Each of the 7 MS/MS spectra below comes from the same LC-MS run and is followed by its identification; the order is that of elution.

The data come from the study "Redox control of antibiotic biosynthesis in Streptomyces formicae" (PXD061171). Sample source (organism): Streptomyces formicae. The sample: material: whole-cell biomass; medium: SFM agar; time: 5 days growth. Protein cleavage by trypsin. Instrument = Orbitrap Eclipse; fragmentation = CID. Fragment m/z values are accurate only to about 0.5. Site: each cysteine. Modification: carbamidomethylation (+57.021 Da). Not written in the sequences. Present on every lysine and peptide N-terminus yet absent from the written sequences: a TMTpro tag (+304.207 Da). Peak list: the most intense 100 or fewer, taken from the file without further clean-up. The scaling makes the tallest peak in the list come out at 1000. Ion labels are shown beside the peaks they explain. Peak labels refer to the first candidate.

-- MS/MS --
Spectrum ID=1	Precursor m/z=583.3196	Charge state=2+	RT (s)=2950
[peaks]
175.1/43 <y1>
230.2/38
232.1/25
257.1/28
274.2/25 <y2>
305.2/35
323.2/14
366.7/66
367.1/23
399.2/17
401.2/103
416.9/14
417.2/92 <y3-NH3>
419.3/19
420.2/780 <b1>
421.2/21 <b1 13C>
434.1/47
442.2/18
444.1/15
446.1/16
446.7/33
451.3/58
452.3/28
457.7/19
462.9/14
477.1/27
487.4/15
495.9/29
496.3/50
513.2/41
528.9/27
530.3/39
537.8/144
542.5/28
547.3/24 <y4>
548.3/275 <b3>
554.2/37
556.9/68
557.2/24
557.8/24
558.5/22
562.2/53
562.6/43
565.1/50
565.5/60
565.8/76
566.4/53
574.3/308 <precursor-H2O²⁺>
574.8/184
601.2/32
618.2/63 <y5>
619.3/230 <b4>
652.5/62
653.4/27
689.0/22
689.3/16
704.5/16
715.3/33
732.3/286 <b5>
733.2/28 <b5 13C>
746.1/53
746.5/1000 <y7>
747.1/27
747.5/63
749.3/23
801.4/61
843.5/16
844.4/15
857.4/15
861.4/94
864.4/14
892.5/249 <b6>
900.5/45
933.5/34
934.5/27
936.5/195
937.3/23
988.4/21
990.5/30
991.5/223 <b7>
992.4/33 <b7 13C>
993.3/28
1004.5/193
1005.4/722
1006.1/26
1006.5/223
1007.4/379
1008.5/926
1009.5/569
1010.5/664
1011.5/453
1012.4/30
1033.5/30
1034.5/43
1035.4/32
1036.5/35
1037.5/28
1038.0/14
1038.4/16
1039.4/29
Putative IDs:
- DGAALCVR | 0.99

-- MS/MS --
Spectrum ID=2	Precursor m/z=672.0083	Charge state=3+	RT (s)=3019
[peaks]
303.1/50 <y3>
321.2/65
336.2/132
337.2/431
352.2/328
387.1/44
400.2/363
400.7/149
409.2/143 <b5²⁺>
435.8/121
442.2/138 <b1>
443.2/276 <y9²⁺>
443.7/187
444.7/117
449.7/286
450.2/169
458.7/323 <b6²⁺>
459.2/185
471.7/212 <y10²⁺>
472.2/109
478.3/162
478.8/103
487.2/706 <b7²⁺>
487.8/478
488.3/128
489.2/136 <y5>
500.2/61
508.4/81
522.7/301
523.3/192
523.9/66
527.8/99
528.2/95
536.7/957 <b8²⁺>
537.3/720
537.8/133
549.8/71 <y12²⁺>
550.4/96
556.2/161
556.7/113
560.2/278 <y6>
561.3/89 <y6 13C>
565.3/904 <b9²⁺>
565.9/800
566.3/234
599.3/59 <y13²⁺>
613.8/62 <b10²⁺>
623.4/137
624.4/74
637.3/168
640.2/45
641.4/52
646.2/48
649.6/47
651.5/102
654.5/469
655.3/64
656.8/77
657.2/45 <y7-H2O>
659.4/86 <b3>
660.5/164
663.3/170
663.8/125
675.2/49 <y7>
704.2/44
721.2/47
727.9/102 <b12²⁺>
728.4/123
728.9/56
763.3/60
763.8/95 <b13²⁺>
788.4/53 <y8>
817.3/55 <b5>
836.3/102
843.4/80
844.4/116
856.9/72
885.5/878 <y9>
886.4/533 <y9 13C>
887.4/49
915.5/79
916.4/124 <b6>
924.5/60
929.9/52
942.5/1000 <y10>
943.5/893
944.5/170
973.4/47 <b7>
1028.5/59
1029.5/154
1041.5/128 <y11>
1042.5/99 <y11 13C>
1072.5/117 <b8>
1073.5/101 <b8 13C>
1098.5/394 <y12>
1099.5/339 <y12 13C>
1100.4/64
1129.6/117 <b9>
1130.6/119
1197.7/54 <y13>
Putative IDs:
- HCGGTVGVGPIDAGEAGR | 0.99

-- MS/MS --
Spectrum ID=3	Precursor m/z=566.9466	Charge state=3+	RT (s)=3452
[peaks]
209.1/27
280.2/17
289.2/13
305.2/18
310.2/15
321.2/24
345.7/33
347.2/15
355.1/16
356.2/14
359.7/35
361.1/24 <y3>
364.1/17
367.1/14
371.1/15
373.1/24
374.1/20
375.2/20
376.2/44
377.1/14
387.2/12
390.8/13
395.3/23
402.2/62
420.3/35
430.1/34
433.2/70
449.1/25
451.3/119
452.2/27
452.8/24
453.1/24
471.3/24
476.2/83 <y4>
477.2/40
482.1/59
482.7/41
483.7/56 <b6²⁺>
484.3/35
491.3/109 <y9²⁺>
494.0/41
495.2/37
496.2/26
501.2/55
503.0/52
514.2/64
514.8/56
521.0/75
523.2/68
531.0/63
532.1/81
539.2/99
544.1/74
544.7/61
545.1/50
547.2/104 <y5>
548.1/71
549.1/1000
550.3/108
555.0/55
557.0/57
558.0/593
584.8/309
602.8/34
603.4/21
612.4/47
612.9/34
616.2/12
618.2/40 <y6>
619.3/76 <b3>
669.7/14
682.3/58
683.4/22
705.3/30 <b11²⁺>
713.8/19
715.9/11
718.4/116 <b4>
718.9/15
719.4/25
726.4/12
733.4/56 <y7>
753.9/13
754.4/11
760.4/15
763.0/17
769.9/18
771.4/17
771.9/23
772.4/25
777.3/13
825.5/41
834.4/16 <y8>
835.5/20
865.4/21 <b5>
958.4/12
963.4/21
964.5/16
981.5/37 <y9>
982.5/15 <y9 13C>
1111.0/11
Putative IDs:
- EQGVFTDAADADR | 0.90

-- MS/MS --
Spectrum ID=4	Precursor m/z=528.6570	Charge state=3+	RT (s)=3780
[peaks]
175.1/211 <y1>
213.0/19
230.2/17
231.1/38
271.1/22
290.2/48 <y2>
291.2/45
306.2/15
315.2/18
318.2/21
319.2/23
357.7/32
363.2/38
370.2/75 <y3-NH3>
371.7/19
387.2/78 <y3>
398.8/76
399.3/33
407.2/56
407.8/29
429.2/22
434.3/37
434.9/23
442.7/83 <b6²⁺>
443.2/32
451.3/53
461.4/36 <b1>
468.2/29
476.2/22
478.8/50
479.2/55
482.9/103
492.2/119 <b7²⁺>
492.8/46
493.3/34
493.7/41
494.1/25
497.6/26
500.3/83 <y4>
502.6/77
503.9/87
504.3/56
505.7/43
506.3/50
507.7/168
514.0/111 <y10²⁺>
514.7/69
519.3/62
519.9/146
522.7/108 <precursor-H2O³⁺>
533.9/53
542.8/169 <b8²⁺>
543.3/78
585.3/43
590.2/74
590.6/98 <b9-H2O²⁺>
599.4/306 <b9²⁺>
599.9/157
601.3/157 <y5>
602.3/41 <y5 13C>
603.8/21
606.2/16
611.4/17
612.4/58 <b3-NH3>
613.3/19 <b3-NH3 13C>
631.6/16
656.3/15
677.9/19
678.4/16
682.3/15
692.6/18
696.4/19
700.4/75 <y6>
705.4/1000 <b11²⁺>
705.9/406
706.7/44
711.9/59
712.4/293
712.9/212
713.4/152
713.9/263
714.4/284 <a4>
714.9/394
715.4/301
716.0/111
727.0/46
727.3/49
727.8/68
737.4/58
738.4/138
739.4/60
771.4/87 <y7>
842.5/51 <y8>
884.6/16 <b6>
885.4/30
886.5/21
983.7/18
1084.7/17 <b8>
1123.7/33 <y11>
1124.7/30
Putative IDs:
- RPALAAVTLPDR | 0.99

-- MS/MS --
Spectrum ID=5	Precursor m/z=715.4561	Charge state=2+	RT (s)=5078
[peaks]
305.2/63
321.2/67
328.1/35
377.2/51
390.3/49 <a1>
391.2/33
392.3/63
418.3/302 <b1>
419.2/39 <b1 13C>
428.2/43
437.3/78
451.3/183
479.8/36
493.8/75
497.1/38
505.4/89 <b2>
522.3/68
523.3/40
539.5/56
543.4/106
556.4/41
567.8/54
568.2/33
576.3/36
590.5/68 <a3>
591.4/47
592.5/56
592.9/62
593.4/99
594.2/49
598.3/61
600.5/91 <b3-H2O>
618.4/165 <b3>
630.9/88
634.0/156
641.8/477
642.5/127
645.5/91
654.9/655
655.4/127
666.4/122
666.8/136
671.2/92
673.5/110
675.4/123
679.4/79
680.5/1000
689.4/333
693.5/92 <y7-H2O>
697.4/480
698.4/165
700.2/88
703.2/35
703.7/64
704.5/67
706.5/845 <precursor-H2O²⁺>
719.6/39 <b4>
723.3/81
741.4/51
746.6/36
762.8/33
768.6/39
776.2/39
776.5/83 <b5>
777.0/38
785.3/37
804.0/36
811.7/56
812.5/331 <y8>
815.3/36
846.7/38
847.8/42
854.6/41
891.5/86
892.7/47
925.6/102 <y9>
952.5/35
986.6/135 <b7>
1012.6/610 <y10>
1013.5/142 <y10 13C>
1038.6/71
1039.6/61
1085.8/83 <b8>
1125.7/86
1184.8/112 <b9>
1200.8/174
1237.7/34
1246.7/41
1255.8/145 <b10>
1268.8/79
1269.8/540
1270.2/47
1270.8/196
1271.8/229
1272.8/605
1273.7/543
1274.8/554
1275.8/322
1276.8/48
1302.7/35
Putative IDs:
- LSLTGPLVVAR | 0.99

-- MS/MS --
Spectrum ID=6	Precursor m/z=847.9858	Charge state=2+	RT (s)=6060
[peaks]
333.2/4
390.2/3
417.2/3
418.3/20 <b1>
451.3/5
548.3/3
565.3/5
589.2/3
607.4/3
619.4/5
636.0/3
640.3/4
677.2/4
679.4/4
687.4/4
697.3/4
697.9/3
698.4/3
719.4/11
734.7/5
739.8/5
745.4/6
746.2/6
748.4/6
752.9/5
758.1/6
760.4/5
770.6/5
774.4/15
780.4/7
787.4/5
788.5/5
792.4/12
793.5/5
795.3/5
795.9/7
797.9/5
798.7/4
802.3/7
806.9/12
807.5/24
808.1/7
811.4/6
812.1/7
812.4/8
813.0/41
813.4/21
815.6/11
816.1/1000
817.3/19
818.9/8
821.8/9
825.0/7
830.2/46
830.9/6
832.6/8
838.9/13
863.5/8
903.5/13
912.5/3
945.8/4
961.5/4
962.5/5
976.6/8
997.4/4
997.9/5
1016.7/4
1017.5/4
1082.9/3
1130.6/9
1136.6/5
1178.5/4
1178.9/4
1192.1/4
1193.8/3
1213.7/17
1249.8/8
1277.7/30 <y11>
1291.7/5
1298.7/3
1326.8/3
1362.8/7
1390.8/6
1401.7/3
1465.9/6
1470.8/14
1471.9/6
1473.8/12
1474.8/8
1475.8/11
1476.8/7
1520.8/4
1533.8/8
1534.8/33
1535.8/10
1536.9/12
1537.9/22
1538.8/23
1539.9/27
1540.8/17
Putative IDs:
- LM[+15.9949]NLALCLLGTR | 0.90

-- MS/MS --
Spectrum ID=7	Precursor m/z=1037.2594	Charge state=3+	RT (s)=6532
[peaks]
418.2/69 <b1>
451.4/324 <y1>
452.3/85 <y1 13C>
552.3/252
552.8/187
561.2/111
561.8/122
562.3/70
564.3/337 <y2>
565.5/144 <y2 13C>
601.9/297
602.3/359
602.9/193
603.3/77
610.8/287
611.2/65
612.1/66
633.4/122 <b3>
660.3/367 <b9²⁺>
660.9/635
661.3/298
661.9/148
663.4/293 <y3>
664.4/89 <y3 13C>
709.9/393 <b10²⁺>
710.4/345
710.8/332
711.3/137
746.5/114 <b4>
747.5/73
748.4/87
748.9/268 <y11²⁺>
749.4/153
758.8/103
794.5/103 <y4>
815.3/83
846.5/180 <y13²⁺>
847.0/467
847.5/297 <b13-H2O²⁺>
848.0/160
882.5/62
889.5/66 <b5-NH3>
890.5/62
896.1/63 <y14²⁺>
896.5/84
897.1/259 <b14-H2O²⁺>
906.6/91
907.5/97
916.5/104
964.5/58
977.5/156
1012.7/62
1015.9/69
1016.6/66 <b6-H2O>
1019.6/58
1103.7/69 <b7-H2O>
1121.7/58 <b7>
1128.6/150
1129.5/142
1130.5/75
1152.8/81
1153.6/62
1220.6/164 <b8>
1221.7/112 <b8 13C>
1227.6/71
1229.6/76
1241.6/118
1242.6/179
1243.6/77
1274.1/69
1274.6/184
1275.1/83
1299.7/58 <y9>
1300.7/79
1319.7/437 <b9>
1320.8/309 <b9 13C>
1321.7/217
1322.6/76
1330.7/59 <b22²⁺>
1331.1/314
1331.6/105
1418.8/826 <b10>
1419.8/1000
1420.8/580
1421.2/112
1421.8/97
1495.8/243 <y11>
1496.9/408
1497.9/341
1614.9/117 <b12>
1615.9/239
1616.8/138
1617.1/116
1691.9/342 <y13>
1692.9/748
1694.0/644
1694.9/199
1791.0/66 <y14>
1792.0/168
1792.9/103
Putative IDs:
- ITNLCQSVVVPVPVFGDVSMVLK | 0.99